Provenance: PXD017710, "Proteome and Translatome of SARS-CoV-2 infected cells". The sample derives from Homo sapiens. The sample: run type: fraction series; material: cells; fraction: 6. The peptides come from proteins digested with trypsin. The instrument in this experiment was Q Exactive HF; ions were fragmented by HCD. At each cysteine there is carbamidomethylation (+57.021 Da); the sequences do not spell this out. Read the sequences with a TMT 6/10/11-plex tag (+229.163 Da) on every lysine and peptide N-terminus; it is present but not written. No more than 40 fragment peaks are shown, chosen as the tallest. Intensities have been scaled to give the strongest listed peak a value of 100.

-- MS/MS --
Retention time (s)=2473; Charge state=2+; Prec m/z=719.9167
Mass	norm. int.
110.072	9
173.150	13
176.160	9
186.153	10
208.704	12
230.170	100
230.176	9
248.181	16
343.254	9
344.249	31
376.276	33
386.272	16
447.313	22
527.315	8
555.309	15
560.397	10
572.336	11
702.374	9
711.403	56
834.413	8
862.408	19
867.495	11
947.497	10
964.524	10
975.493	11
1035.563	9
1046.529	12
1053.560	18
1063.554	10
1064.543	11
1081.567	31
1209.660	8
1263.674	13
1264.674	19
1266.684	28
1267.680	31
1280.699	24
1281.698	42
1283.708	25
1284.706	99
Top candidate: RGEFCIAK (confidence 0.99)
Chemical formula: C58[13C]8H109N15[15N]2O16S | Theoretical neutral mass: 1437.8168 Da | Bonds covered: 5 of 7 | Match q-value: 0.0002 | Protein: Staphylococcal nuclease domain-containing protein 1 (SND1, Q7KZF4) | Species: Homo sapiens | Neutral mass: 1437.819 Da
Peak identities: cleaved tag 230.170, precursor-NH3^2+ 711.403, y1 376.276, y2 447.313, b5-NH3 862.408, y7 1053.560, b1 386.272, b3-NH3 555.309, b7-NH3 1046.529, b3 572.336, y5 867.495, b6-NH3 975.493, y3 560.397, b7 1063.554, a7 1035.563, b4-NH3 702.374